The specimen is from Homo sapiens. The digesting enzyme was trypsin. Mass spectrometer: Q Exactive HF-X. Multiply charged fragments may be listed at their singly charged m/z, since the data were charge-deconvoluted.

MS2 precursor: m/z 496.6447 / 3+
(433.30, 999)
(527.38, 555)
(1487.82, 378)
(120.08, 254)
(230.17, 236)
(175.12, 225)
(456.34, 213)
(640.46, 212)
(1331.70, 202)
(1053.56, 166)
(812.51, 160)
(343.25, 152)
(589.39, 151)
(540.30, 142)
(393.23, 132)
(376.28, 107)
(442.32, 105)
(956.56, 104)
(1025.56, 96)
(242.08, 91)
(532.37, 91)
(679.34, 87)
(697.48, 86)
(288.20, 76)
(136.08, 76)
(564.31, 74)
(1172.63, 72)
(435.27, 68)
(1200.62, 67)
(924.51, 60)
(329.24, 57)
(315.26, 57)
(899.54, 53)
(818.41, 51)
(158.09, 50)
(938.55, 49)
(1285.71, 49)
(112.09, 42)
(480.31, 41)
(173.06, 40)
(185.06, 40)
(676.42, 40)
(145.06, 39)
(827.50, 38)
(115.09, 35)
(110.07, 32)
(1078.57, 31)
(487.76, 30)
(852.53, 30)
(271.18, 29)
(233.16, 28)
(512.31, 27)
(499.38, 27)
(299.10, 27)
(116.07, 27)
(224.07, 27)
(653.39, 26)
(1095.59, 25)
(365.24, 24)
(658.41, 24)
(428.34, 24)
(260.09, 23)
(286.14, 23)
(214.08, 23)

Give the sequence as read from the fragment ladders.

Neutral precursor mass: 1486.912 Da, from m/z 496.6447 at charge 3+.

y ladder from the C-terminus, baseline water + proton = 19.018:
y1 376.28: +357.26 = K(+229.16)
y2 433.30: +57.02 = G
y3 532.37: +99.07 = V
y4 589.39: +57.02 = G
y5 676.42: +87.03 = S
From: last y ion; to: whole peptide (MH+); difference: 811.50 = unidentified residues

The b-ion series, read from the N-terminus, with a start of 1.007 (one proton):
b1 343.25: +342.24 = L/I with the terminal +229.16
b2 456.34: +113.09 = L/I
b3 527.38: +71.04 = A
b4 640.46: +113.08 = L/I
b5 697.48: +57.02 = G
b6 812.51: +115.03 = D
b7 899.54: +87.03 = S
b8 956.56: +57.02 = G
MH+ less water exceeds the last b ion by 513.35, corresponding to perhaps K(+229.16) + R (order unknown)

Record: peptide [TMT6plex]-LLALGDSGVGK[TMT6plex], matched; mass 1486.912 Da, calculated. The steps do not tell L from I, so the letters chosen there are not shown by the ladders.

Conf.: secure, 99%
Matched peaks:
376.28	y1
433.30	y2
532.37	y3
589.39	y4
676.42	y5
343.25	b1
456.34	b2
527.38	b3
640.46	b4
697.48	b5
812.51	b6
899.54	b7
956.56	b8
658.41	y5-H2O
938.55	b8-H2O
315.26	a1
428.34	a2
499.38	a3
145.06	internal SG
173.06	internal GD
242.08	internal GDS-H2O
260.09	internal GDS
286.14	internal LGD
230.17	whole tag